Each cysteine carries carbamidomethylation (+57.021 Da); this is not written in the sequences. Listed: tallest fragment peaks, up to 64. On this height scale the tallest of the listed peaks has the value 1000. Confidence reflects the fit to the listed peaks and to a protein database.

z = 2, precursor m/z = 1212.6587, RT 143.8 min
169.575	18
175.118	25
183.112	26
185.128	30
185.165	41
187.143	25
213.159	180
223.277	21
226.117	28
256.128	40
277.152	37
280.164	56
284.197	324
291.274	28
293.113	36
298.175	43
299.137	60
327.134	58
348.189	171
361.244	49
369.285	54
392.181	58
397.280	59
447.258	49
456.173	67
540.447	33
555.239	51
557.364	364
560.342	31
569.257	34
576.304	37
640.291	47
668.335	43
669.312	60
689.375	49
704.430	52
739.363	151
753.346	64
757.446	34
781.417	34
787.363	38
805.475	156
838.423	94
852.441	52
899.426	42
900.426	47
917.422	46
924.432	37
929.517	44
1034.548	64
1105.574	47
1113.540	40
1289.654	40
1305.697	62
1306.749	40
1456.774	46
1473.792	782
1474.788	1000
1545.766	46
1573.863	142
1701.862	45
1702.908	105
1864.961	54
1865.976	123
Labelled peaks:
  1474.788 y14 13C
  1473.792 y14
  557.364 y5
  284.197 b3
  213.159 b2
  348.189 internal ALY
  805.475 y7
  456.173 internal YYE
  1034.548 y9
  1305.697 y12
  299.137 internal YY-CO
  397.280 b4
  327.134 internal YY
  392.181 internal YEV
  280.164 internal PVT-H2O
  369.285 a4
  1864.961 y17
  852.441 b7
  704.430 y6
  555.239 internal YYEV
  361.244 y3
  1105.574 y10
  1456.774 y14-NH3
  298.175 internal PVT
  185.165 a2
  256.128 internal PAS
  277.152 internal LY
  293.113 internal YE
  569.257 internal LYYE
  560.342 b5
  185.128 internal IA
Match: VIALYYEVPASLANDTFPVTLK
Probability: 99%
Formula: C115H178N24O33
Monoisotopic mass: 2423.2988 Da
Error: +1.7 ppm
Precursor neutral mass: 2423.303 Da
Residues the ladder does not order: V1-I2, Y6-E7, P9-A10, S11-L12, N14-D15, P18-V19, T20-K22

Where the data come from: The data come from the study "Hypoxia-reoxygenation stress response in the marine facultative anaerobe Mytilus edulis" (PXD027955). The sample comes from Mytilus edulis. Sample conditions: material: digestive gland mitochondria; extract: phosphoprotein enrichment; treatment: normoxic control. The protease used was trypsin. Data acquired on Q Exactive.